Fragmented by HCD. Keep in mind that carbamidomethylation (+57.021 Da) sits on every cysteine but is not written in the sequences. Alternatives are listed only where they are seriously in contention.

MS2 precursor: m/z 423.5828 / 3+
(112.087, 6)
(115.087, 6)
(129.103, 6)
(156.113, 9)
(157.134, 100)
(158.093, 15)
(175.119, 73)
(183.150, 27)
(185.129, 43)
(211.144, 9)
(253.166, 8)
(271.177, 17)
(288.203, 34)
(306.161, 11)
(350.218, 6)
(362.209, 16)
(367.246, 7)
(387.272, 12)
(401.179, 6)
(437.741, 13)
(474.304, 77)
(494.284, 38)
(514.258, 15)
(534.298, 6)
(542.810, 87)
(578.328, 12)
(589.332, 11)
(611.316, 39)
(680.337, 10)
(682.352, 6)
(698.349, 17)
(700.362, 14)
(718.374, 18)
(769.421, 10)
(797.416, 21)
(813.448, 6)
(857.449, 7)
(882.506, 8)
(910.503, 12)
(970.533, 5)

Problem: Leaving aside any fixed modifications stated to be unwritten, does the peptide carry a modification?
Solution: No, none to report.

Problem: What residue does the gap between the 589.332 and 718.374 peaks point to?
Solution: The interval measures 129.042 and matches glutamate (E), residue mass 129.043.

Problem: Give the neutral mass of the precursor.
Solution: The m/z less the proton mass (1.00728), all multiplied by 3, is 1267.727 Da.

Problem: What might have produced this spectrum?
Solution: {"LAPLREDSVLR": "99%"}

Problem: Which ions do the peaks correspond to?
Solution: 175.119: y1; 288.203: y2; 387.272: y3; 474.304: y4; 589.332: y5; 718.374: y6; 437.741: y7^2; 494.284: y8^2; 542.810: y9^2; 362.209: y9^3; 578.328: y10^2; 185.129: b2; 158.093: y1-NH3; 271.177: y2-NH3; 700.362: y6-H2O; 857.449: y7-NH3; 970.533: y8-NH3; 534.298: y9-NH3^2; 157.134: a2; 183.150: int PL-CO; 211.144: int PL; 367.246: int PLR; 401.179: int RED; 611.316: int PLRED; 698.349: int PLREDS; 112.087: Imm-R-NH3